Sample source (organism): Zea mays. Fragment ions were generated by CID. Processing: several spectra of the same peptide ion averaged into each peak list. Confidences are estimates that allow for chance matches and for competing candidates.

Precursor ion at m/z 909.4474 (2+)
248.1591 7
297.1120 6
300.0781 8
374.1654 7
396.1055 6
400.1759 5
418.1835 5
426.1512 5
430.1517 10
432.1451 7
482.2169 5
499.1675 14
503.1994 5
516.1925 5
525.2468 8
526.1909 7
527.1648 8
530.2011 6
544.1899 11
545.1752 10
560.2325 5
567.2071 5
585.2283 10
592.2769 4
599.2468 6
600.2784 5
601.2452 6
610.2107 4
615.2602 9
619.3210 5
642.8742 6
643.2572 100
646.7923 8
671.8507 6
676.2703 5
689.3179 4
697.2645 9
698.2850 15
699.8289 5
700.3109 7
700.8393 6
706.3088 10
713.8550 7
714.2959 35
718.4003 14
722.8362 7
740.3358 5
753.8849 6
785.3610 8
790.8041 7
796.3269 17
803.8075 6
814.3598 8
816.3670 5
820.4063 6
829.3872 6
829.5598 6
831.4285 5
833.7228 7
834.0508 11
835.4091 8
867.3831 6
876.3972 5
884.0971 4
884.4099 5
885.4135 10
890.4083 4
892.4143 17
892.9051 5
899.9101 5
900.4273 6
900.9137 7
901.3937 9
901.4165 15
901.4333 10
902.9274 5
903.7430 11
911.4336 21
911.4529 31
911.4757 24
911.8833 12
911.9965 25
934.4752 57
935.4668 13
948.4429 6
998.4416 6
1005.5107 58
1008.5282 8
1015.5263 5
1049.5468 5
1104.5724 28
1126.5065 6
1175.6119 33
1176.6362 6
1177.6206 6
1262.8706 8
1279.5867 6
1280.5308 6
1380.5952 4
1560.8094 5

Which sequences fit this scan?
  [+42.0106]-ASNDNVAVASEVSNAVTK [high]

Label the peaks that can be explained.
248.1591: y2 | 619.3210: y6 | 718.4003: y7 | 934.4752: y9 | 1005.5107: y10 | 1104.5724: y11 | 1175.6119: y12 | 430.1517: b4 | 544.1899: b5 | 643.2572: b6 | 714.2959: b7 | 884.4099: b9 | 297.1120: b3-H2O | 526.1909: b5-H2O | 527.1648: b5-NH3 | 697.2645: b7-NH3 | 796.3269: b8-NH3 | 867.3831: b9-NH3 | 516.1925: a5 | 615.2602: a6 | 900.4273: p-H2O(2+) | 900.9137: p-NH3(2+) | 400.1759: DNVA internal | 935.4668: y9 13C

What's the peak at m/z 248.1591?
m/z 248.1591 is identified as y2, representing the last 2 residues (TK), charge 1+.

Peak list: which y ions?
y2, y6, y7, y9, y10, y11 and y12.

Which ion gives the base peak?
That peak, m/z 643.2572, is b6: the first 6 residues (ASNDNV), charge 1+.